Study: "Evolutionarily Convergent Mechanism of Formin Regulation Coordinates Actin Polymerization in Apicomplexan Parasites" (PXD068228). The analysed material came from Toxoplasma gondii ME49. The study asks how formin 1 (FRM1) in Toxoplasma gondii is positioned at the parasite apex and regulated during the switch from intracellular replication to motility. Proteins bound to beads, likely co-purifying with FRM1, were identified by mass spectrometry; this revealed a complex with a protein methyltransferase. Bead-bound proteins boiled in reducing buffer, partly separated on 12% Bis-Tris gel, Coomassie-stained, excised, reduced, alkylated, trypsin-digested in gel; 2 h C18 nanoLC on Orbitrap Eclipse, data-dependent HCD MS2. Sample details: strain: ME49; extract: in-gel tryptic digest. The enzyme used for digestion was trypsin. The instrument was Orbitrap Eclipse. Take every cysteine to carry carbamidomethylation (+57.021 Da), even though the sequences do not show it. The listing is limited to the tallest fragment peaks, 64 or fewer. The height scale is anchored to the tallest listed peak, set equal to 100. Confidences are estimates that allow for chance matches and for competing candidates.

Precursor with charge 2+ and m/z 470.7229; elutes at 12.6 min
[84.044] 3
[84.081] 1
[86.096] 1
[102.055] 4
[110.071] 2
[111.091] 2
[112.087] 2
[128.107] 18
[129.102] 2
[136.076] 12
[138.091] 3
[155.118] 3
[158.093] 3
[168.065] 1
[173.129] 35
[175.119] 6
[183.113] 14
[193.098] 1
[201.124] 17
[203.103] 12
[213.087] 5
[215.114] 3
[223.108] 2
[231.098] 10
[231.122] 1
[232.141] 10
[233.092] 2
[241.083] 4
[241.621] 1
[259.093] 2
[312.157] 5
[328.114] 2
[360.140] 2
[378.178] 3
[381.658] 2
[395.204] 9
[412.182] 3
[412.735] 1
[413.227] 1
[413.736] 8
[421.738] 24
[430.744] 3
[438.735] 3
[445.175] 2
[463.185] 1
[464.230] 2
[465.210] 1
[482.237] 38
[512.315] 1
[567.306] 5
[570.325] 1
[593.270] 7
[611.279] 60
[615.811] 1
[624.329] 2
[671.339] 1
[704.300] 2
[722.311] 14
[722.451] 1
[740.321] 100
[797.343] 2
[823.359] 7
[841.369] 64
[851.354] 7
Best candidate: VTEESYGR - 99%
Modified residues: none
Explained intensity: 80%
Measured neutral mass: 939.431 Da
Residues whose order the peaks leave open: none
Peak annotations: 175.119 [y1], 232.141 [y2], 395.204 [y3], 482.237 [y4], 241.621 [y4++], 611.279 [y5], 740.321 [y6], 841.369 [y7], 201.124 [b2], 158.093 [y1-NH3], 215.114 [y2-NH3], 378.178 [y3-NH3], 464.230 [y4-H2O], 465.210 [y4-NH3], 593.270 [y5-H2O], 722.311 [y6-H2O], 823.359 [y7-H2O], 412.182 [y7-H2O++], 183.113 [b2-H2O], 312.157 [b3-H2O], 173.129 [a2], 203.103 [internal TE-CO], 213.087 [internal TE-H2O], 231.098 [internal TE], 241.083 [internal EE-H2O], 259.093 [internal EE], 360.140 [internal TEE], 84.044 [Imm-E-H2O], 102.055 [Imm-E], 112.087 [Imm-R-NH3], 136.076 [Imm-Y]